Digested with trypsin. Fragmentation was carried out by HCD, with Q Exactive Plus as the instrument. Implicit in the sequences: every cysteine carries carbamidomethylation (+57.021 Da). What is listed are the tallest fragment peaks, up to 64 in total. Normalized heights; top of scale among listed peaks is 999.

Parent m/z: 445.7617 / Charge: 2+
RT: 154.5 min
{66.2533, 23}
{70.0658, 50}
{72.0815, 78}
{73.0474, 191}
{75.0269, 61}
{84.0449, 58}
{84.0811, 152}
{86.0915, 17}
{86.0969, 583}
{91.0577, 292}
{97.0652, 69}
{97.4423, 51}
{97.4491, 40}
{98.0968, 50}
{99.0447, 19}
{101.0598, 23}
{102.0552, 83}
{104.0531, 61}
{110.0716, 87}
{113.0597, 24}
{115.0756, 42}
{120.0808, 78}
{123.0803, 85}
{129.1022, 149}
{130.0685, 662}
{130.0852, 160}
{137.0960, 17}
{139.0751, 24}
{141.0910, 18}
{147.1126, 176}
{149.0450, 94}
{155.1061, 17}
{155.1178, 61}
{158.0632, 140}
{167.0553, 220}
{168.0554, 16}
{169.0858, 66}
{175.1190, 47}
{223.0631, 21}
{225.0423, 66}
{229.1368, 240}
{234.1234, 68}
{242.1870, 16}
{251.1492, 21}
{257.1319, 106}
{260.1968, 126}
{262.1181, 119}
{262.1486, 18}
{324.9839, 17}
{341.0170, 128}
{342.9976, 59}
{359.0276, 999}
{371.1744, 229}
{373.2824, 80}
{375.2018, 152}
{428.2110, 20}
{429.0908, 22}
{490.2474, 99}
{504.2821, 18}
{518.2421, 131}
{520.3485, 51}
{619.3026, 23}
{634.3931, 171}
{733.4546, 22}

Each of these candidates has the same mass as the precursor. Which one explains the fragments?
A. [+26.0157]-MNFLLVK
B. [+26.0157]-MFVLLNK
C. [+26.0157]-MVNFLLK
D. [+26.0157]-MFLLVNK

The answer is C, [+26.0157]-MVNFLLK. b and y ions matched to peaks: 3 for A, 3 for B, 10 for C and 3 for D.

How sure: 90%
Identified fragments: 72.0815 -> imm(V), 84.0811 -> imm(K-NH3), 86.0969 -> imm(L/I), 104.0531 -> imm(M), 120.0808 -> imm(F), 129.1022 -> y1-H2O, 130.0685 -> a1, 130.0852 -> y1-NH3, 147.1126 -> y1, 158.0632 -> b1, 229.1368 -> a2, 234.1234 -> int(NF-CO), 242.1870 -> y2-H2O, 257.1319 -> b2, 260.1968 -> y2, 262.1181 -> int(NF), 371.1744 -> b3, 373.2824 -> y3, 375.2018 -> int(NFL), 490.2474 -> a4, 518.2421 -> b4, 520.3485 -> y4, 634.3931 -> y5, 733.4546 -> y6